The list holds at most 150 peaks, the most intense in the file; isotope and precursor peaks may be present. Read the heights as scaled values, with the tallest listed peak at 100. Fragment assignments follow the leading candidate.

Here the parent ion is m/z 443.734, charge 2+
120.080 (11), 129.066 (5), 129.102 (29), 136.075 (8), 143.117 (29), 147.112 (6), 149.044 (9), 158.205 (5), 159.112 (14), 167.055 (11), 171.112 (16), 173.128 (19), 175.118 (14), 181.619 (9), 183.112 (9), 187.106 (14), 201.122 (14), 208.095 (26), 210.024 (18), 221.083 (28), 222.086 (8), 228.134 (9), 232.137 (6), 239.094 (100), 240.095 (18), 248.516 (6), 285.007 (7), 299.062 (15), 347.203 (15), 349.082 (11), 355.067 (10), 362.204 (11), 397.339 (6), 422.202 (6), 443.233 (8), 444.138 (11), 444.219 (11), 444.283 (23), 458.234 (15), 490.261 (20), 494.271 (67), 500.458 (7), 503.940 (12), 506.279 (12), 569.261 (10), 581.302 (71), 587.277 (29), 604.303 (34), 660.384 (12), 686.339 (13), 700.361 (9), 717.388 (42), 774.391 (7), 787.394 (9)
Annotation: 587.277 (y5), 458.234 (y4), 159.112 (a2), 187.106 (b2), 175.118 (y1), 569.261 (y5-H2O), 787.394 (y7), 700.361 (y6)
First choice: VSLEGPER - fairly confident, 90%
PTMs: none
Calculated monoisotopic mass: 885.4556 Da
Backbone bonds with an ion: 5 of 7
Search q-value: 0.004
From protein: Rho guanine nucleotide exchange factor 19 (ARHGEF19, Q8IW93)
Location: 186-193
Taxon: Homo sapiens
Measured neutral mass: 885.453 Da
Order not shown by the fragments: G5-E7

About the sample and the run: Taxon: Homo sapiens. Sample details: strain: HTR-8/SVneo; material: cell lysate; treatment: anti-HA immunoprecipitation; extract: anti-HA immunoprecipitate, in-gel tryptic digest. Enzyme used for proteolysis: trypsin. The instrument was Orbitrap Eclipse. These are deconvoluted peaks, so an ion of higher charge, the precursor included, can appear at its 1+ m/z.